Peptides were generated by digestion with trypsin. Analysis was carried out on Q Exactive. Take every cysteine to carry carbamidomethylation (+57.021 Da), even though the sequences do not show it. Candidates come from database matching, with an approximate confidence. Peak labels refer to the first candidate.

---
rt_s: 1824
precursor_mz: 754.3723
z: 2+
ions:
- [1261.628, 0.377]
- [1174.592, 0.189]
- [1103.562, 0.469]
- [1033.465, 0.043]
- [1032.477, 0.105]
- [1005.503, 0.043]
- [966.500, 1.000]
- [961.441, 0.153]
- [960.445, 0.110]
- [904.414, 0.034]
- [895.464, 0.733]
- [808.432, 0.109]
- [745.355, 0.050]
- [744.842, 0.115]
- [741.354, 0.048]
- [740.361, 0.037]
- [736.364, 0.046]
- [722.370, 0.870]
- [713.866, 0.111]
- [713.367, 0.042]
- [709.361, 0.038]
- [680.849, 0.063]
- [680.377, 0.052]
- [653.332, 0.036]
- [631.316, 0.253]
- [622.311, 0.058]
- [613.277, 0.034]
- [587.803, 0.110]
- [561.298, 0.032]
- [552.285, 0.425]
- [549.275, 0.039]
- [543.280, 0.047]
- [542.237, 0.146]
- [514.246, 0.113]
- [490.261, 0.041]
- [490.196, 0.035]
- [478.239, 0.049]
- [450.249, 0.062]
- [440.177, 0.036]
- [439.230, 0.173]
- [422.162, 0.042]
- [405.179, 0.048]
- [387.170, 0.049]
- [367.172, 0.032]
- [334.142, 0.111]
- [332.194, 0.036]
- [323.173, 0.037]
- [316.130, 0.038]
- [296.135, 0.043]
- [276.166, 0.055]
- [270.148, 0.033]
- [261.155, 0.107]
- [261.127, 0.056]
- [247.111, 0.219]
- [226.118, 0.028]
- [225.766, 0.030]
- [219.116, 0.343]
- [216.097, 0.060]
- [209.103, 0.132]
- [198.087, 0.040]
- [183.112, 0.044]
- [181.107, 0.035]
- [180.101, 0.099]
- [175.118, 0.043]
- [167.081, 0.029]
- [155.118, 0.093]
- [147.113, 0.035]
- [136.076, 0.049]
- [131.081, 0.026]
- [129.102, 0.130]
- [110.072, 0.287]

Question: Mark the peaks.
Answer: 175.118: y1 +R, 276.166: y2 +T, 439.230: y3 +Y, 680.377: y5 +QI, 808.432: y6 +Q, 895.464: y7 +S, 966.500: y8 +A, 1103.562: y9 +H, 552.285: y9 2+, 1174.592: y10 +A, 587.803: y10 2+, 1261.628: y11 +S, 631.316: y11 2+, 680.849: y12 2+ +V, 247.111: b2 +M(ox)V, 334.142: b3 +S, 405.179: b4 +A, 542.237: b5 +H, 613.277: b6 +A, 543.280: y9-H2O 2+, 622.311: y11-H2O 2+, 183.112: b2-CH4SO, 316.130: b3-H2O, 387.170: b4-H2O, 478.239: b5-CH4SO, 549.275: b6-CH4SO, 219.116: a2, 514.246: a5, 722.370: precursor-CH4SO 2+, 745.355: precursor-H2O 2+, 181.107: int(AH-CO), 198.087: int(SQ-H2O), 209.103: int(AH), 216.097: int(SQ), 296.135: int(SAH), 367.172: int(SAHA), 110.072: imm(H), 136.076: imm(Y)

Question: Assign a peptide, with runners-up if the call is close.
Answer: M(ox)VSAHASQQIYTR (99%)

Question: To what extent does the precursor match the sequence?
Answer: m/z (calc) = 754.3697; error = +3.4 ppm.

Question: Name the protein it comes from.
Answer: Small ribosomal subunit protein eS25 (RPS25, P46301), residues 92 to 104 (shared; other genes: 1).